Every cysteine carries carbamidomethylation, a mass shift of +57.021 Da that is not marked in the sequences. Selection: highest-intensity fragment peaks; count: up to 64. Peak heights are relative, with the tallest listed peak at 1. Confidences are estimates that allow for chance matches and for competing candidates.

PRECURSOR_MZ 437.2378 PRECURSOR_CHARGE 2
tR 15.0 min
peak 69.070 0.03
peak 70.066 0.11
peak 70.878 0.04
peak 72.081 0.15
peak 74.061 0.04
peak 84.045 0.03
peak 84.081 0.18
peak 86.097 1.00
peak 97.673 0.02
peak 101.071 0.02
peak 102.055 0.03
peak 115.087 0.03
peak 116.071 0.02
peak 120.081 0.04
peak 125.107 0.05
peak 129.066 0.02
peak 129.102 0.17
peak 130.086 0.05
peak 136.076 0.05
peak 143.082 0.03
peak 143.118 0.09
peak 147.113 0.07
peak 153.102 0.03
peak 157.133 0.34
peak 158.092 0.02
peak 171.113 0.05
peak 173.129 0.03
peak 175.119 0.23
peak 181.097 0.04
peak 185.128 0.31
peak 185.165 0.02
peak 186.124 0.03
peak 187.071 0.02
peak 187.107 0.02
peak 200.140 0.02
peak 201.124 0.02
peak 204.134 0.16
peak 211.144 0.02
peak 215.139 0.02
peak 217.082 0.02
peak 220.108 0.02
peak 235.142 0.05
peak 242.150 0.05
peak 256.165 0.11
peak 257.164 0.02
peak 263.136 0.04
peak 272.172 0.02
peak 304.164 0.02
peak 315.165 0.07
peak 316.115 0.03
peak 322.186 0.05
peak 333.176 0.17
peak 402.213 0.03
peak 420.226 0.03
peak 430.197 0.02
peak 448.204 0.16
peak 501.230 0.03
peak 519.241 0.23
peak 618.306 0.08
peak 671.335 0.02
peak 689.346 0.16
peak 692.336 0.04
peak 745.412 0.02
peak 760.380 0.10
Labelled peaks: 72.08 [imm(V)] | 84.08 [imm(K-NH3)] | 86.10 [imm(L/I)] | 115.09 [int. AA-CO] | 129.10 [y1-H2O+] | 130.09 [y1-NH3+] | 143.08 [int. AA] | 143.12 [int. AV-CO] | 147.11 [y1+] | 157.13 [a2+] | 171.11 [int. AV] | 185.13 [b2+] | 186.12 [y2-H2O+] | 187.07 [int. AN(+0.98)] | 187.11 [y2-NH3+] | 204.13 [y2+] | 242.15 [int. AAV] | 256.17 [b3+] | 315.17 [y3-H2O+] | 316.12 [int. AN(+0.98)Q(+0.98)] | 333.18 [y3+] | 448.20 [y4+] | 519.24 [y5+] | 618.31 [y6+] | 689.35 [y7+] | 760.38 [y8+]
Proposed peptide: IAAVAN(+0.98)Q(+0.98)GK
Assignment confidence: 99%
Modifications: deamidation on N6 and deamidation on Q7 | Molecular formula: C37H64N10O14 | Explained intensity: 74% | Bond coverage: 8 of 8 | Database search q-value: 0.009 | Measured neutral mass: 872.461 Da | Order not shown by the fragments: none

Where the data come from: The proteins had been digested by trypsin. The fragmentation method was HCD, and the measurements were made on Q Exactive Plus.